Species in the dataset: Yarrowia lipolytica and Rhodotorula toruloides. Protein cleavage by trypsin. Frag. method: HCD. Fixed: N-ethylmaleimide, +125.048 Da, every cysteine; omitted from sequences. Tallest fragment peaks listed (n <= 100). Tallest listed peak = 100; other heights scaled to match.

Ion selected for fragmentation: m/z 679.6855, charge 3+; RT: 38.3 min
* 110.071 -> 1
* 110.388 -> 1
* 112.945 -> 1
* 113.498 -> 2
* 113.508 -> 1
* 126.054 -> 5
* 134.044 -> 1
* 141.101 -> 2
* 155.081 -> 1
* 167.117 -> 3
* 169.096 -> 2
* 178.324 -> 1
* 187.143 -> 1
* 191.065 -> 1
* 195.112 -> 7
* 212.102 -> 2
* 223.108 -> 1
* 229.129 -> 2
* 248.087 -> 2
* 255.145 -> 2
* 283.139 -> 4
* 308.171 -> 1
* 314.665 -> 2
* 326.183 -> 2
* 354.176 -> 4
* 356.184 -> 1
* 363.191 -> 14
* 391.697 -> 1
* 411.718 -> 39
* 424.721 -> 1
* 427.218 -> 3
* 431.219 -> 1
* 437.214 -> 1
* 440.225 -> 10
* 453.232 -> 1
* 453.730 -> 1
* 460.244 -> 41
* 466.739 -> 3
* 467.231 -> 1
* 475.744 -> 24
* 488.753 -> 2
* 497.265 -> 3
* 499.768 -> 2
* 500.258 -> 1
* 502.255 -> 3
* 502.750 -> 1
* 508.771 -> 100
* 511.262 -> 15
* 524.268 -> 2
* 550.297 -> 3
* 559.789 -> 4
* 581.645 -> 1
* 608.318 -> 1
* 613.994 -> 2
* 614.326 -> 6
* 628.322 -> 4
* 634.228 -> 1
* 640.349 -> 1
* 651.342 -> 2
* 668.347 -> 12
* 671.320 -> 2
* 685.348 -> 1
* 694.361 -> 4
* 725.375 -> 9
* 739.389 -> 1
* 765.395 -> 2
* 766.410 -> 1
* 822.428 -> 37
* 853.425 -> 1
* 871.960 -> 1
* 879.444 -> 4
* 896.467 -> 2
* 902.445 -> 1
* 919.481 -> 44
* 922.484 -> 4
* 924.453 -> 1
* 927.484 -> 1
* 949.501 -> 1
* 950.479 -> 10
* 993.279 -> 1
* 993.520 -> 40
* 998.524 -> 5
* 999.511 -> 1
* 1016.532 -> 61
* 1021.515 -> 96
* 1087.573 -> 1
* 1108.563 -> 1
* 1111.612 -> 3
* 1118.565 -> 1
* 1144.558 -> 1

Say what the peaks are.
628.322  y6
314.665  y6^2
725.375  y7 +P
363.191  y7^2
919.481  y9 +PP
460.244  y9^2
1016.532  y10 +P
508.771  y10^2
1087.573  y11 +A
500.258  b5
668.347  b7 +PA
765.395  b8 +P
822.428  b9 +G
411.718  b9^2
879.444  b10 +G
440.225  b10^2
950.479  b11 +A
475.744  b11^2
1021.515  b12 +A
511.262  b12^2
1118.565  b13 +P
559.789  b13^2
608.318  b14^2 +P
255.145  y2-NH3
999.511  y10-NH3
431.219  b10-H2O^2
466.739  b11-H2O^2
467.231  b11-NH3^2
502.255  b12-H2O^2
502.750  b12-NH3^2
640.349  a7
922.484  a11
993.520  a12
141.101  internal-PA-CO
155.081  internal-PG
167.117  internal-PP-CO
169.096  internal-PA
195.112  internal-PP
212.102  internal-PGG
283.139  internal-APGG
354.176  internal-PGGAA

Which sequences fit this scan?
GANRTPAPGGAAPPPPPMAGPR
Posterior probability: 99%

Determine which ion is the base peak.
m/z 508.771 = y10^2; the last 10 residues (PPPPPMAGPR), charge 2+.

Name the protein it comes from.
Protein transport protein SEC31 (RHTO0S_14e04280g, A0A061BHW5, Rhodotorula toruloides), residues 1266 to 1287; it is shared, with other genes numbering 3.

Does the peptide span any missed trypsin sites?
1; cleavage was missed after R4.

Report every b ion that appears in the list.
b5, b7, b8, b9, b10, b11, b12, b13 and b14.